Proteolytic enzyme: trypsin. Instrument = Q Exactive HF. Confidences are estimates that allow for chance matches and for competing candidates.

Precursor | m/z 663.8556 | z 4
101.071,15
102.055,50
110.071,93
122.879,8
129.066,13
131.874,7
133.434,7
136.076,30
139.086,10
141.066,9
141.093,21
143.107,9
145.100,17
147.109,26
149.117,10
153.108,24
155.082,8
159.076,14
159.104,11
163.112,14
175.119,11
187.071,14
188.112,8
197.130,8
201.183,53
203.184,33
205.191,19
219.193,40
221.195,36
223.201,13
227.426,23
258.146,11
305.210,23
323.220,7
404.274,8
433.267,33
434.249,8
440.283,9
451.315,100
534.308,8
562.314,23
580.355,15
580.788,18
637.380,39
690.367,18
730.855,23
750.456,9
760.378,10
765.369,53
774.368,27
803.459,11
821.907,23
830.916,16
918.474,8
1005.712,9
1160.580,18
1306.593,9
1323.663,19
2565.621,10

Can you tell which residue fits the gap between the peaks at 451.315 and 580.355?
Measured gap 129.040 versus residue mass 129.043: a match to glutamate (E).

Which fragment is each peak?
imm. Q	101.071
imm. E	102.055
imm. H	110.071
imm. Y	136.076
int GE-CO	159.076
int GE	187.071
whole tag	305.210
b1	433.267
y1	451.315
a2	534.308
b2	562.314
y2	580.355
y3	637.380
b3	690.367
b9²⁺	730.855
y4	750.456
b10-H2O²⁺	765.369
b10²⁺	774.368
b4	803.459
b11-H2O²⁺	821.907
b11²⁺	830.916
b5	918.474
b7	1160.580
b8-NH3	1306.593
b8	1323.663

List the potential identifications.
[+304.2054]-QEQIDNQYHSLLELGEK[+304.2054]
Reliability: almost certain

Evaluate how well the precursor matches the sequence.
The computed m/z is 663.8577; the error is therefore -3.1 ppm.